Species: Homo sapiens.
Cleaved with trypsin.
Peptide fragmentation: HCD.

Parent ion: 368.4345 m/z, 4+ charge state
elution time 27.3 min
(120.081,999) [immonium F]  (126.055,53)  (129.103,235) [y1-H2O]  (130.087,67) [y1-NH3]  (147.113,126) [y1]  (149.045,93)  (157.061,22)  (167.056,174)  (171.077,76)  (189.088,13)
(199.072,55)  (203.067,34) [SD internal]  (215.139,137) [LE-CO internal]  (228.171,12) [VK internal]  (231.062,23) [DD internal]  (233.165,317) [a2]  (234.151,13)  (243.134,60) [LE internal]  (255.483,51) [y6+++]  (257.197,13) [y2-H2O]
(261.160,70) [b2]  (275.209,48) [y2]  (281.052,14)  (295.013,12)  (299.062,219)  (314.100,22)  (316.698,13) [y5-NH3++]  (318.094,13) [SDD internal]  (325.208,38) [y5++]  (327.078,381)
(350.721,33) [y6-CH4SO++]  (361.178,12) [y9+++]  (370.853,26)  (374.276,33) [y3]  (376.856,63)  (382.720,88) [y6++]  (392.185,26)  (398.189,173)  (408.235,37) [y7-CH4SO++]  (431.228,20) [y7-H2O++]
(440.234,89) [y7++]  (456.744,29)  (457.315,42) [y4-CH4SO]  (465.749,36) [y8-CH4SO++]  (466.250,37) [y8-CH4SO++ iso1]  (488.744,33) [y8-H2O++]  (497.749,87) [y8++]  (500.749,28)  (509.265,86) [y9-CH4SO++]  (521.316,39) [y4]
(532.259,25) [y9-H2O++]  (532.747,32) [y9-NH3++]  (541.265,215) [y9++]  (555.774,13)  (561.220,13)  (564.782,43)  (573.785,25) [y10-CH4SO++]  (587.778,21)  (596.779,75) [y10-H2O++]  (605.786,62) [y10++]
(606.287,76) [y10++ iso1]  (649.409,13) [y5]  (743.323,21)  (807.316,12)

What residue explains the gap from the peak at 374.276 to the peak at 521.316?
The peaks are 147.040 apart, matching methionine (M) with oxidation with residue mass 147.035.

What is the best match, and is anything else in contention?
1) FLESDDDKM(ox)VKK (99%)

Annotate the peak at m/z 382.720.
The ion y6++ gives the peak at m/z 382.720; it corresponds to the last 6 residues (DKMVKK), charge 2+.